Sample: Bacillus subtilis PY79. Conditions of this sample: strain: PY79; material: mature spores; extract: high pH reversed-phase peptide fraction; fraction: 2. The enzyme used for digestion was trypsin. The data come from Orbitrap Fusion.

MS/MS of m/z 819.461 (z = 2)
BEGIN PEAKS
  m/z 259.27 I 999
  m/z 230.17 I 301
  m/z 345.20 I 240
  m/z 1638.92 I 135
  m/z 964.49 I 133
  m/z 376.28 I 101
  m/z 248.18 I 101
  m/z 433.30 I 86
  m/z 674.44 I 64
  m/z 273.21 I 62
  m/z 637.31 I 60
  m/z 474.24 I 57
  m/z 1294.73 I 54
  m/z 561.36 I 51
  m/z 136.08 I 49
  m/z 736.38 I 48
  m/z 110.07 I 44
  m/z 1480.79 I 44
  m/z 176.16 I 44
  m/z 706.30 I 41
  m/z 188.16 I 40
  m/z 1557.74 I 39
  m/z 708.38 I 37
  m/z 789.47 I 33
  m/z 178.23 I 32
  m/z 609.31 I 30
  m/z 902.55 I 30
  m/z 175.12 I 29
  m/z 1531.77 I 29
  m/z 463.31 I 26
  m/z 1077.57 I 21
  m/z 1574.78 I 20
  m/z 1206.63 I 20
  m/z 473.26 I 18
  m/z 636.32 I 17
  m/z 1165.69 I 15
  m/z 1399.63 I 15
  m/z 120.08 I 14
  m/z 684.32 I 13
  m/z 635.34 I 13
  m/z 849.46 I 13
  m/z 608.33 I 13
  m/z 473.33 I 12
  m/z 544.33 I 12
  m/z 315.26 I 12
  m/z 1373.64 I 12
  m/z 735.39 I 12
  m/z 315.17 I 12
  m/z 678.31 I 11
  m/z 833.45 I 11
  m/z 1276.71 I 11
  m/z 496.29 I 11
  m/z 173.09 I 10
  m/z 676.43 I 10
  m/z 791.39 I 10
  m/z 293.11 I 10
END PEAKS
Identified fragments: y1 +K(+229.16) at 376.28 | y2 +G at 433.30 | y3 +Q at 561.36 | y4 +I at 674.44 | y5 +D at 789.47 | y6 +L at 902.55 | b1 +(+229.16)-N(+0.98) at 345.20 | b2 +E at 474.24 | b3 +Y at 637.31 | b4 +V at 736.38 | b5 +L at 849.46 | b6 +D at 964.49 | b7 +I at 1077.57 | y3-NH3 at 544.33 | a3 at 609.31 | a4 at 708.38 | imm Y at 136.08 | cleaved tag at 230.17
Call: (+229.16)-N(+0.98)EYVLDIQGK(+229.16) (almost certain, 99%)
Theoretical neutral mass: 1636.9078 Da | Intensity explained: 40% | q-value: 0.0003 | Protein match: Aspartate--tRNA(Asp/Asn) ligase (aspS, O32038) | Position in protein: 68-77